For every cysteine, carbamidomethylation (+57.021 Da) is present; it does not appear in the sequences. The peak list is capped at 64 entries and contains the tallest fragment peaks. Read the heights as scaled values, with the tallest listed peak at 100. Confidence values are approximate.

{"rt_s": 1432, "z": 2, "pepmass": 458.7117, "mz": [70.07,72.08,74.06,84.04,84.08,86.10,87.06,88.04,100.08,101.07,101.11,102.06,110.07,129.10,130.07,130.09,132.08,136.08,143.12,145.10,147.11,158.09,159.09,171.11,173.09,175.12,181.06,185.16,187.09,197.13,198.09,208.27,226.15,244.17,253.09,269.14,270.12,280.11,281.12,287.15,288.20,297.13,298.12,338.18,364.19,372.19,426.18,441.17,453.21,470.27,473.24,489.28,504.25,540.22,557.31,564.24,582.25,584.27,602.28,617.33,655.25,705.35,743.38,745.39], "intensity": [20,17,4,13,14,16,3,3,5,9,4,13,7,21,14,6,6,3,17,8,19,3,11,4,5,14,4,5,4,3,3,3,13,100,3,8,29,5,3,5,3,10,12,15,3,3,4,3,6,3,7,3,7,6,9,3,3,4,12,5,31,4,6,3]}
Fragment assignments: 70.07 is immonium P | 84.04 is immonium E-H2O | 84.08 is immonium K-NH3 | 87.06 is immonium N | 88.04 is immonium D | 101.07 is a1 | 101.11 is immonium K | 102.06 is immonium E | 129.10 is y1-H2O | 130.09 is y1-NH3 | 147.11 is y1 | 159.09 is immonium W | 226.15 is y2-H2O | 244.17 is y2 | 287.15 is a2 | 297.13 is b2-H2O | 298.12 is b2-NH3 | 426.18 is b3-H2O | 473.24 is y4 | 540.22 is b4-H2O | 584.27 is y5-H2O | 602.28 is y5 | 655.25 is b5-H2O
Rank 1: QWENDPK (very strong)
Modifications: none
Formula: C40H57N11O14
Backbone bonds with an ion: 4 of 6
Protein: UDP-galactopyranose mutase (RAM_01135, A0A9R0NQG3)
Location: 175-181
Residues the ladder does not order: Q1-W2, N4-D5

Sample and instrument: Sample source (organism): Amycolatopsis mediterranei S699. Proteome profiling compares wild type Amycolatopsis mediterranei S699 with the mutant DCO#34, which produces 24-desmethylrifamycin B, at 42 h and 96 h of growth to study how rifamycin and its analog are made. A strain that does not produce the analog serves as negative control. Recorded for this sample: material: cells. Protein digestion was performed with trypsin. Mass spectrometer: Q Exactive.